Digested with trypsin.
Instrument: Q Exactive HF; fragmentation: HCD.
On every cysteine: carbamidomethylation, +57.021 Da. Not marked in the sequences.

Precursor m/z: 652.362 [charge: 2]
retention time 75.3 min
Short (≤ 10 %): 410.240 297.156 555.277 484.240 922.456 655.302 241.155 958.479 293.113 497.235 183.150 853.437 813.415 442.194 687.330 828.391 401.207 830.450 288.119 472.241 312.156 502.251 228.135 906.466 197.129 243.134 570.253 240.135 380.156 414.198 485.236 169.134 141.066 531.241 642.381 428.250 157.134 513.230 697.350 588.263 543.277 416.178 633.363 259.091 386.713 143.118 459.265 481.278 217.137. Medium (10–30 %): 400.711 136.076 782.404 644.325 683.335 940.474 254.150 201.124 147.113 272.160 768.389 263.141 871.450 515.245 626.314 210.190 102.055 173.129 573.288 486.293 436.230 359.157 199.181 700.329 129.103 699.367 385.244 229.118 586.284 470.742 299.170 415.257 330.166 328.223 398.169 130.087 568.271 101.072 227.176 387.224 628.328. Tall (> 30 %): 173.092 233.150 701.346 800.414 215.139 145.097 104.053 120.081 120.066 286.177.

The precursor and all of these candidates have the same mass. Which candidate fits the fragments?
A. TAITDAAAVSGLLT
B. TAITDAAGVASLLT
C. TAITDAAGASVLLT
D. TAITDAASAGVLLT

B fits best. In terms of matched b and y ions, the counts are 9 for A, 12 for B, 10 for C and 9 for D.

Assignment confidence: 0.99
Ions assigned: b2 at 173.092, y2 at 233.150, b8 at 701.346, b9 at 800.414, y2-H2O at 215.139, a2 at 145.097, y1 at 120.066, b3 at 286.177, b9-H2O at 782.404, b7 at 644.325, b8-H2O at 683.335, b11-H2O at 940.474, internal ASL-H2O at 254.150, internal SL at 201.124, internal ASL at 272.160, b10 at 871.450, b7-H2O at 626.314, y1-H2O at 102.055, internal SL-CO at 173.129, b6 at 573.288, y5-H2O at 486.293, internal TDAA at 359.157, internal LL-CO at 199.181, internal ASLL at 385.244, internal AAGV at 299.170, y4-H2O at 415.257, internal ITD at 330.166, y3-H2O at 328.223, internal LL at 227.176, b4 at 387.224, b6-H2O at 555.277, b5-H2O at 484.240, b11 at 958.479, b10-H2O at 853.437, internal TDA at 288.119, internal ITD-H2O at 312.156, b5 at 502.251, internal AGV at 228.135, y7-H2O at 642.381